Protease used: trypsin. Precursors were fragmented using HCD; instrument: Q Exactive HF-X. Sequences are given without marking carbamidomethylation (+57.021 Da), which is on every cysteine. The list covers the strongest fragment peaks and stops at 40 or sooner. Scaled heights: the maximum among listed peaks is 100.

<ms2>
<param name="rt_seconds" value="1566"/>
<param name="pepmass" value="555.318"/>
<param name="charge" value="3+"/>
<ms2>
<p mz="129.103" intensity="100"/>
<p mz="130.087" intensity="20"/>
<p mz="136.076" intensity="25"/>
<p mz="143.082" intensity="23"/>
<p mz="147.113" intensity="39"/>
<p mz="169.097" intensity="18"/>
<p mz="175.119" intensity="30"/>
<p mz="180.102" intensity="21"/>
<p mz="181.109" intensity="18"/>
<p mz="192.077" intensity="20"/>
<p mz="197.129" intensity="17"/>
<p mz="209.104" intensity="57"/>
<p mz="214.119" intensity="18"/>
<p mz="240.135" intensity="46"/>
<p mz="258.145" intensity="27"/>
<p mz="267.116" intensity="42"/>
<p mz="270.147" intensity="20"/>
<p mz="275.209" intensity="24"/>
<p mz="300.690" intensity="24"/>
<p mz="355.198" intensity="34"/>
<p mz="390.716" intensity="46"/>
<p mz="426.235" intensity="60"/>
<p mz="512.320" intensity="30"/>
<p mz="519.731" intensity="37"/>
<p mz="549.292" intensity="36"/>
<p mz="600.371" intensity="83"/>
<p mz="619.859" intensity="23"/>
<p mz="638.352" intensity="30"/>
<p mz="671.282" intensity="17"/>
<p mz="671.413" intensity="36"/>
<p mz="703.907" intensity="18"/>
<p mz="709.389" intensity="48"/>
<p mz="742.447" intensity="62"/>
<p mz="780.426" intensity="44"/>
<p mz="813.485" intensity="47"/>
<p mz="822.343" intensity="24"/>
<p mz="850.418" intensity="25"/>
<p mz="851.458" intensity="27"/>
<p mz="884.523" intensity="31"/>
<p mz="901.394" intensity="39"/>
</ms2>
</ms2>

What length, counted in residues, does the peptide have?
17 residues long.

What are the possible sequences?
KEPAP(+15.99)VAAAAAAPVEKK
P(correct): 0.85
Close rivals: none close

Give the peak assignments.
y1-H2O: 129.10
y1-NH3: 130.09
int AA: 143.08
y1: 147.11
b3-H2O(2+): 169.10
int PV: 197.13
int AAA: 214.12
b2-H2O: 240.14
b2: 258.15
b5(2+): 270.15
y2: 275.21
y5(2+): 300.69
b3: 355.20
b8(2+): 390.72
b4: 426.24
y5: 600.37
y13(2+): 619.86
b6: 638.35
y6: 671.41
y15(2+): 703.91
b7: 709.39
y7: 742.45
b8: 780.43
y8: 813.49
b9: 851.46
y9: 884.52

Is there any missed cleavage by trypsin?
The missed-cleavage count is 2, with no cut after K1 and K16.

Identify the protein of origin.
Uncharacterized protein (Esi_0311_0009, D7FWQ9), residues 137 to 153.

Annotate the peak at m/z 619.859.
m/z 619.859 = y13(2+); the last 13 residues (PVAAAAAAPVEKK), charge 2+.